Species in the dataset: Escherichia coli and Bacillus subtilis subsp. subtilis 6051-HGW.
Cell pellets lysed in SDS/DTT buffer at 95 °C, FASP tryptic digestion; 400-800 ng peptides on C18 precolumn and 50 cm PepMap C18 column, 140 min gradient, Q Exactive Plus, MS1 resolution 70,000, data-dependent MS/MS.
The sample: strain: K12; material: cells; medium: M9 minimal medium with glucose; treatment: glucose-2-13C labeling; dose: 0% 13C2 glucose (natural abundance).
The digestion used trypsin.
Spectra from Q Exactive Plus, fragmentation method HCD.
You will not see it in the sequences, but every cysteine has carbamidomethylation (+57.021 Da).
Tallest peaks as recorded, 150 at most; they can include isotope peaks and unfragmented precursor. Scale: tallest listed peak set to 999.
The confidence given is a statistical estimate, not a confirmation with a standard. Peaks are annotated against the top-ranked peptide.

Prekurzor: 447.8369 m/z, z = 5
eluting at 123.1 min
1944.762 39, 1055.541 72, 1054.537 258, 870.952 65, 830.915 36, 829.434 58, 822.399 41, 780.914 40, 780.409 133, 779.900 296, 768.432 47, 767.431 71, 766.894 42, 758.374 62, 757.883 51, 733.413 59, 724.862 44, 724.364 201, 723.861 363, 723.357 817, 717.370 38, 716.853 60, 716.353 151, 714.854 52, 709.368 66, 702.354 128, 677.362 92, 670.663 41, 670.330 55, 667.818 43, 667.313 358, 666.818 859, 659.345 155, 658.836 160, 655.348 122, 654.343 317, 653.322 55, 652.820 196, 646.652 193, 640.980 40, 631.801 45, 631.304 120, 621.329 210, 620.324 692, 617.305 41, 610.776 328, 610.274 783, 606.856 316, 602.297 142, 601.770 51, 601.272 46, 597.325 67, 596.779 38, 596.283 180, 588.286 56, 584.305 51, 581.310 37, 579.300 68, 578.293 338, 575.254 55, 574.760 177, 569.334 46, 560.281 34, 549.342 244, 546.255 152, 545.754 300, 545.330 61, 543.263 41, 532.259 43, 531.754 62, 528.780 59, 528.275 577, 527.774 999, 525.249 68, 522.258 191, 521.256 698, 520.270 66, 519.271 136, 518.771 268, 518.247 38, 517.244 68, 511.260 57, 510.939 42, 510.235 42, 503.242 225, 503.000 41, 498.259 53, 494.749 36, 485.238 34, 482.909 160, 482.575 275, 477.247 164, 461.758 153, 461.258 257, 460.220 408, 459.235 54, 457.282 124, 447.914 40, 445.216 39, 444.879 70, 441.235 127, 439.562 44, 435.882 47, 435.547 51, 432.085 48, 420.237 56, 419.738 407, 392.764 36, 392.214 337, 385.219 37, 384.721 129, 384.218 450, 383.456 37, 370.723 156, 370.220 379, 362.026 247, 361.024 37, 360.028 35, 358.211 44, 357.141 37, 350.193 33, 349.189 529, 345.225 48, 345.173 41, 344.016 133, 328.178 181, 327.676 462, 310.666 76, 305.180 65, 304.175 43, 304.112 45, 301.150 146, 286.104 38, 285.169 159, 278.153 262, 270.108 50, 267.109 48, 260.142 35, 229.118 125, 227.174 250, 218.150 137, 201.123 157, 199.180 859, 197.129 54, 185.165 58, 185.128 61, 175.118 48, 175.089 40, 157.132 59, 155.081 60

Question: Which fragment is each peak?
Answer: 278.153 = y2+ +MK | 349.189 = y3+ +A | 477.247 = y4+ +Q | 578.293 = y5+ +T | 677.362 = y6+ +V | 646.652 = y16+++ | 670.330 = y17+++ +A | 227.174 = b2+ +LL | 658.836 = b11++ | 439.562 = b11+++ | 723.357 = b12++ +E | 482.575 = b12+++ | 779.900 = b13++ +L | 829.434 = b14++ +V | 260.142 = y2-H2O+ | 459.235 = y4-H2O+ | 460.220 = y4-NH3+ | 560.281 = y5-H2O+ | 652.820 = y11-H2O++ | 870.952 = b15-H2O++ | 199.180 = a2+ | 301.150 = TQA internal | 345.173 = SEK internal | 350.193 = y3+ iso1 | 482.909 = b12+++ iso1 | 579.300 = y5+ iso1 | 653.322 = y11-H2O++ iso1 | 670.663 = y17+++ iso1 | 723.861 = b12++ iso1 | 724.364 = b12++ iso2 | 724.862 = b12++ iso3

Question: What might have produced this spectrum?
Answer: LLASEKDRHEHELVTQAMK (confidence 99%)

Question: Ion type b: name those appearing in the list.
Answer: b2, b11, b12, b13 and b14.

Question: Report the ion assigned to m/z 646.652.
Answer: What appears at m/z 646.652 is y16+++, namely the last 16 residues (SEKDRHEHELVTQAMK), charge 3+.